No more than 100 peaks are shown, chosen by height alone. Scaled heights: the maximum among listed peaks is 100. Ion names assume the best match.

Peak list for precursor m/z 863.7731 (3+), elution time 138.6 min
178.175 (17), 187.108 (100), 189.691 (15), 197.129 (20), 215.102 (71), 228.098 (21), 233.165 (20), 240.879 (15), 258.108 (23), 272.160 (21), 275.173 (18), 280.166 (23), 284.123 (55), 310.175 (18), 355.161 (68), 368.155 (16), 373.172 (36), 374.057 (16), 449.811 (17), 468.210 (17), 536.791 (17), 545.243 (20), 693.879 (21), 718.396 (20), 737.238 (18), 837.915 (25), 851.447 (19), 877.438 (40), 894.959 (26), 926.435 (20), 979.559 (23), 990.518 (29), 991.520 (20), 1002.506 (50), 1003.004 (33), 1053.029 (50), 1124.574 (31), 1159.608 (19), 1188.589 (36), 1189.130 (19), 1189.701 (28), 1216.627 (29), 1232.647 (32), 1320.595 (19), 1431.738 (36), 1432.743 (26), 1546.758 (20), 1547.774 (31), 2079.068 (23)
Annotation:
a2 187.108
b2 215.102
b4-H2O 355.161
b3-H2O 284.123
y7 877.438
y12 1431.738
b4 373.172
y10 1232.647
y13 isotope 1547.774
y8 990.518
y12 isotope 1432.743
y14 2+ 837.915
internal-QE 258.108
internal-SAL 272.160
y8 isotope 991.520
y13 1546.758
y2 275.173
Suggested sequence: DVSALTSQLQDAQELLSEETRQK
Certainty: 90%
Mods: none
Elemental formula: C107H181N31O43
Monoisotopic mass: 2588.2930 Da
Mass error: +1.7 ppm
Explained intensity: 47%
Backbone bonds with an ion: 9 of 22
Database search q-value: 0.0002
Measured neutral mass: 2588.297 Da
Order not fixed by the main ion series: D1-V2, S3-A4, L5-L9, A12-Q13, E14-L15, S17-R21, Q22-K23

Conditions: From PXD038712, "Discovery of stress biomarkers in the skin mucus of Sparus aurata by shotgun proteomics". The sample was sourced from Sparus aurata. Proteins were cut into peptides with trypsin. The instrument in this experiment was Q Exactive.